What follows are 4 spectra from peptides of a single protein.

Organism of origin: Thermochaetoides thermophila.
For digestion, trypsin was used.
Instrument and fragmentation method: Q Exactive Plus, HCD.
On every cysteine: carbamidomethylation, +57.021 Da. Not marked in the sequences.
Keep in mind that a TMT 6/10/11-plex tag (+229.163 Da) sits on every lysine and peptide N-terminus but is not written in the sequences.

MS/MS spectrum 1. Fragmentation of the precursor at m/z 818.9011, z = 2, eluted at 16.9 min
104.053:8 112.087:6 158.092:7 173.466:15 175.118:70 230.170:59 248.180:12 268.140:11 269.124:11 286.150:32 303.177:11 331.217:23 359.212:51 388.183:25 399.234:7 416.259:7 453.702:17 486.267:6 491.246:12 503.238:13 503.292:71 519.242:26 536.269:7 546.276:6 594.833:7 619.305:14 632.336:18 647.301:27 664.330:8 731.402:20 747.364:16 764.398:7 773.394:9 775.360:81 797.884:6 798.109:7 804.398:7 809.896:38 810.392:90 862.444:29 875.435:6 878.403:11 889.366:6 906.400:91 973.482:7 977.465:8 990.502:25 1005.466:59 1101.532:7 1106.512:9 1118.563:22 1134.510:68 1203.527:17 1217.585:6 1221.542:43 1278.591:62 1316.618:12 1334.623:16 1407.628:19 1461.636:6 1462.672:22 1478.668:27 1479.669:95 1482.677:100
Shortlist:
#1 ECQQMVESLQR 99%
Ions assigned: y1 = 175.118; y2 = 303.177; y3 = 416.259; y4 = 503.292; y5 = 632.336; y6 = 731.402; y7 = 862.444; y8 = 990.502; y9 = 1118.563; y10 = 1278.591; b1 = 359.212; b2 = 519.242; b3 = 647.301; b4 = 775.360; b5 = 906.400; b6 = 1005.466; b7 = 1134.510; b8 = 1221.542; b9 = 1334.623; b10 = 1462.672; y1-NH3 = 158.092; y2-NH3 = 286.150; y3-NH3 = 399.234; y4-NH3 = 486.267; y8-NH3 = 973.482; y9-NH3 = 1101.532; b5-NH3 = 889.366; b8-H2O = 1203.527; b9-H2O = 1316.618; a1 = 331.217; a2 = 491.246; a3 = 619.305; a4 = 747.364; a5 = 878.403; a7 = 1106.512; prec-H2O^2 = 809.896; prec-NH3^2 = 810.392; imm M = 104.053; imm R-NH3 = 112.087; intact tag = 230.170

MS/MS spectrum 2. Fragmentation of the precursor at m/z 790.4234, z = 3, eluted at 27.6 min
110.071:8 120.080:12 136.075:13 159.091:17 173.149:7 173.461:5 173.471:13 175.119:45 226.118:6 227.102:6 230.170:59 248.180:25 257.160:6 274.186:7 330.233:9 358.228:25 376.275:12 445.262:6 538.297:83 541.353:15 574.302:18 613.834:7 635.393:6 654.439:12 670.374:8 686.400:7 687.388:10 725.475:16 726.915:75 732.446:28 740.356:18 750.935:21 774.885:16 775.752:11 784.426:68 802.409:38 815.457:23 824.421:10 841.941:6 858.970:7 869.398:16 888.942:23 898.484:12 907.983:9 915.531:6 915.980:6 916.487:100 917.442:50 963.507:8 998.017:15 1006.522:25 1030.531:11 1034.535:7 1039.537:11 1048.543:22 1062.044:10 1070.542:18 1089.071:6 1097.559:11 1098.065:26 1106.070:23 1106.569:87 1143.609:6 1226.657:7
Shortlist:
#1 QSELDDLLKESDYTVR 99%
Ions assigned: y1 = 175.119; y2 = 274.186; y4 = 538.297; y6 = 740.356; y7 = 869.398; y8 = 1226.657; y8^2 = 613.834; y9^2 = 670.374; y10^2 = 726.915; y11^2 = 784.426; y12^2 = 841.941; y13^2 = 898.484; y15^2 = 1006.522; b1 = 358.228; b2 = 445.262; b3 = 574.302; b4 = 687.388; b5 = 802.409; b6 = 917.442; b7 = 1030.531; b8 = 1143.609; b9^2 = 750.935; b10^2 = 815.457; b11^2 = 858.970; b12^2 = 916.487; b13^2 = 998.017; b14^2 = 1048.543; y2-NH3 = 257.160; b14-H2O^2 = 1039.537; b15-H2O^2 = 1089.071; a1 = 330.233; imm Y = 136.075; intact tag = 230.170

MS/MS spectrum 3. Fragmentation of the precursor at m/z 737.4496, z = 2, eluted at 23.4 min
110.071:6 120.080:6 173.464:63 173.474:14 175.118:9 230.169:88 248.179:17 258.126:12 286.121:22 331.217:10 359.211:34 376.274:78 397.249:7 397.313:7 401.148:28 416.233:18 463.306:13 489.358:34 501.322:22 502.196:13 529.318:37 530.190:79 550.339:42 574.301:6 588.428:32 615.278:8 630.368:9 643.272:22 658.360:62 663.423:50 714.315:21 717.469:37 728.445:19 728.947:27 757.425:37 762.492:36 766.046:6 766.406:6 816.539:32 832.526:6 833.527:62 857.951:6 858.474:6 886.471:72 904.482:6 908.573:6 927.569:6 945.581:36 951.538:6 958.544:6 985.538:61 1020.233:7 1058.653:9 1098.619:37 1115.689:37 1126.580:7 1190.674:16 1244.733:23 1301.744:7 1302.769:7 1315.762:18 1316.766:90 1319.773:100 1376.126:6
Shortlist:
#1 EGIEVEVIK 99%
Ions assigned: y1 = 376.274; y2 = 489.358; y3 = 588.428; y4 = 717.469; y5 = 816.539; y6 = 945.581; y7 = 1058.653; y8 = 1115.689; b1 = 359.211; b2 = 416.233; b3 = 529.318; b4 = 658.360; b5 = 757.425; b6 = 886.471; b7 = 985.538; b8 = 1098.619; y6-H2O = 927.569; a1 = 331.217; a3 = 501.322; a4 = 630.368; a6 = 858.474; prec-H2O^2 = 728.445; intact tag = 230.169; prec-H2O^2 iso1 = 728.947

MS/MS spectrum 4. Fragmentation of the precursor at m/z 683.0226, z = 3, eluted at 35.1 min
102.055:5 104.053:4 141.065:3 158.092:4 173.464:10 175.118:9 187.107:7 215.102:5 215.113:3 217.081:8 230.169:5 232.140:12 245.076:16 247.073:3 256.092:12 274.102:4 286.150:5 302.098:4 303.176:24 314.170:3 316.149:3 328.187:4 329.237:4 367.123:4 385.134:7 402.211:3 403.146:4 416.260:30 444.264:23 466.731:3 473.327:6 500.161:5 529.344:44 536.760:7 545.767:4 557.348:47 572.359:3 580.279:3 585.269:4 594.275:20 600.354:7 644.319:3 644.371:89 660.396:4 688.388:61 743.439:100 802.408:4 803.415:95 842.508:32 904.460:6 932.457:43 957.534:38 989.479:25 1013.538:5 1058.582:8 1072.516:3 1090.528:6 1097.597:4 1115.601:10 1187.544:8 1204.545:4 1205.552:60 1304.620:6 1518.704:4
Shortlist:
#1 VDLMDEGTDVVDILAGR 99%
Ions assigned: y1 = 175.118; y2 = 232.140; y3 = 303.176; y4 = 416.260; y5 = 529.344; y6 = 644.371; y7 = 743.439; y8 = 842.508; y9 = 957.534; y10 = 1058.582; y11 = 1115.601; y15^2 = 802.408; b1 = 329.237; b2 = 444.264; b3 = 557.348; b4 = 688.388; b5 = 803.415; b6 = 932.457; b7 = 989.479; b8 = 1090.528; b9 = 1205.552; b10 = 1304.620; b12 = 1518.704; y1-NH3 = 158.092; y2-NH3 = 215.113; y3-NH3 = 286.150; y11-H2O = 1097.597; b8-H2O = 1072.516; b9-H2O = 1187.544; a4 = 660.396; a6 = 904.460; internal-DV-CO = 187.107; internal-DV = 215.102; internal-TD = 217.081; internal-DE = 245.076; internal-MD = 247.073; internal-GTD-H2O = 256.092; internal-GTD = 274.102; internal-DEG = 302.098; internal-DVV = 314.170; internal-TDV = 316.149; internal-VDI = 328.187; internal-DEGT = 403.146; imm E = 102.055; imm M = 104.053; intact tag = 230.169

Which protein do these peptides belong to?
Vacuolar protein sorting-associated protein 1 (CTHT_0061810, G0SFF0, Chaetomium thermophilum).

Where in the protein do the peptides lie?
VDLMDEGTDVVDILAGR (241-257), EGIEVEVIK (607-615), QSELDDLLKESDYTVR (660-675), ECQQMVESLQR (679-689).

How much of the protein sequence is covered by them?
The peptides cover 53 of the 698 residues, i.e. 8%.